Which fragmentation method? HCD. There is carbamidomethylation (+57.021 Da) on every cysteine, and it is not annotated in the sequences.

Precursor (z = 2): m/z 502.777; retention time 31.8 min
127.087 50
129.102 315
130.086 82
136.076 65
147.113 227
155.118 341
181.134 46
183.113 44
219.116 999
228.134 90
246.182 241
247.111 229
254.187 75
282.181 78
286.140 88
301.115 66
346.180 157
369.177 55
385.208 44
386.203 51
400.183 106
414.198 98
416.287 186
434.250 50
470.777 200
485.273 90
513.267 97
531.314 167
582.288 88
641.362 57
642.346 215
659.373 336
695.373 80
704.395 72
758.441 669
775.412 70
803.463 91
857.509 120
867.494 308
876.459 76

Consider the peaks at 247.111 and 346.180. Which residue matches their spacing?
A gap of 99.069 fits valine (V), residue mass 99.068.

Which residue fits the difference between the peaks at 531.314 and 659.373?
The spacing of 128.059 matches glutamine (Q), whose residue mass is 128.059.

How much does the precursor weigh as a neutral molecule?
The neutral mass is 1003.539 Da, from (m/z − 1.00728) × 2.

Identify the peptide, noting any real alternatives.
1. M[+15.9949]VVQDGIVK | 99%

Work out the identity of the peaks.
a2+ = 219.116, y7+ = 758.441, y6+ = 659.373, y1-H2O+ = 129.102, y2+ = 246.182, b2+ = 247.111, y1+ = 147.113, y6-NH3+ = 642.346, parent-CH4SO++ = 470.777, y4+ = 416.287, y5+ = 531.314, b3+ = 346.180, y8+ = 857.509, internal VQDG = 400.183, internal QDGI = 414.198, internal VQ = 228.134, b6-CH4SO+ = 582.288, internal DGI = 286.140, y1-NH3+ = 130.086, b7-CH4SO+ = 695.373, b3-CH4SO+ = 282.181, internal QDG = 301.115, y6-H2O+ = 641.362, b2-CH4SO+ = 183.113, internal DGIV = 385.208

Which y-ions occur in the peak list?
y1, y2, y4, y5, y6, y7 and y8.